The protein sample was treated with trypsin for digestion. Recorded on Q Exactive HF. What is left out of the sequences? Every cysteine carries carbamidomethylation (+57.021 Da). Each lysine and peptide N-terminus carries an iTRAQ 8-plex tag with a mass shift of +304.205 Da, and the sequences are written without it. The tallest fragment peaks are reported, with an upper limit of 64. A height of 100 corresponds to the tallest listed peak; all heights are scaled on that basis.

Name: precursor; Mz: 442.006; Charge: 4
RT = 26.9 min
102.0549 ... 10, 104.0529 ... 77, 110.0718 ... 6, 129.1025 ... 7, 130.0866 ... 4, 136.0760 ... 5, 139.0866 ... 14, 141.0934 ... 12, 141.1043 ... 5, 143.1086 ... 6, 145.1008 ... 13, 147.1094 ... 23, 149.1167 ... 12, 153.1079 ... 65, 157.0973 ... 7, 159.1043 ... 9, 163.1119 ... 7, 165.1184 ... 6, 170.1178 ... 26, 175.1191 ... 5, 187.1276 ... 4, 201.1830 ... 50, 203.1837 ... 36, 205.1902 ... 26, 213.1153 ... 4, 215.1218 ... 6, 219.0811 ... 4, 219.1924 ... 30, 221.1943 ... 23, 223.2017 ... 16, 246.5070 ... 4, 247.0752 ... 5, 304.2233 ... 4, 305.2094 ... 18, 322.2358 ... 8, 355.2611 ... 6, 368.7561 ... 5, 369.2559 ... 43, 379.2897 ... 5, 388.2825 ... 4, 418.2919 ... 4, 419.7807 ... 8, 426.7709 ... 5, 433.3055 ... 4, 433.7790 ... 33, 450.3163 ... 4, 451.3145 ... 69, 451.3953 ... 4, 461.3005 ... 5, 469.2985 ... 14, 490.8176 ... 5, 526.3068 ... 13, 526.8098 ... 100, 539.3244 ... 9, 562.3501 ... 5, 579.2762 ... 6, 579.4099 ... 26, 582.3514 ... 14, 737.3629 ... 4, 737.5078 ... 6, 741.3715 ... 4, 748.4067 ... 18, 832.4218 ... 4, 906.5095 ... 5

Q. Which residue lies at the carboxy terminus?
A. Lysine, i.e. K.

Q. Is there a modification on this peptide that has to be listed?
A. No reportable modification.

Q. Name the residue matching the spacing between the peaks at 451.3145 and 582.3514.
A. The observed gap, 131.0369, agrees with the residue mass of methionine (M), 131.0405.

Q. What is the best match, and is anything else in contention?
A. KEADMMK (99%)

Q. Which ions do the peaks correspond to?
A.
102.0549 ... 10 imm E, 104.0529 ... 77 imm M, 110.0718 ... 6 ?, 129.1025 ... 7 ?, 130.0866 ... 4 ?, 136.0760 ... 5 ?, 139.0866 ... 14 ?, 141.0934 ... 12 ?, 141.1043 ... 5 ?, 143.1086 ... 6 ?, 145.1008 ... 13 ?, 147.1094 ... 23 ?, 149.1167 ... 12 ?, 153.1079 ... 65 ?, 157.0973 ... 7 ?, 159.1043 ... 9 ?, 163.1119 ... 7 ?, 165.1184 ... 6 ?, 170.1178 ... 26 ?, 175.1191 ... 5 ?, 187.1276 ... 4 ?, 201.1830 ... 50 ?, 203.1837 ... 36 ?, 205.1902 ... 26 ?, 213.1153 ... 4 ?, 215.1218 ... 6 ?, 219.0811 ... 4 ?, 219.1924 ... 30 ?, 221.1943 ... 23 ?, 223.2017 ... 16 ?, 246.5070 ... 4 ?, 247.0752 ... 5 ?, 304.2233 ... 4 ?, 305.2094 ... 18 whole tag, 322.2358 ... 8 ?, 355.2611 ... 6 ?, 368.7561 ... 5 ?, 369.2559 ... 43 b1++, 379.2897 ... 5 ?, 388.2825 ... 4 ?, 418.2919 ... 4 ?, 419.7807 ... 8 ?, 426.7709 ... 5 ?, 433.3055 ... 4 y1-H2O+, 433.7790 ... 33 b2++, 450.3163 ... 4 ?, 451.3145 ... 69 y1+, 451.3953 ... 4 ?, 461.3005 ... 5 ?, 469.2985 ... 14 b3++, 490.8176 ... 5 ?, 526.3068 ... 13 ?, 526.8098 ... 100 b4++, 539.3244 ... 9 ?, 562.3501 ... 5 ?, 579.2762 ... 6 ?, 579.4099 ... 26 ?, 582.3514 ... 14 y2+, 737.3629 ... 4 ?, 737.5078 ... 6 b1+, 741.3715 ... 4 ?, 748.4067 ... 18 ?, 832.4218 ... 4 ?, 906.5095 ... 5 ?

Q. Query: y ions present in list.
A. y1 and y2.

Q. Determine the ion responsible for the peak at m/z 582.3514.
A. The ion y2+ gives the peak at m/z 582.3514; it corresponds to the last 2 residues (MK), charge 1+.

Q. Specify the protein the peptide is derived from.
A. Dimethylarginine dimethylaminohydrolase 1 (DDAH1, A0A452FZF8), residues 100 to 106; number of other genes with the same peptide: 1.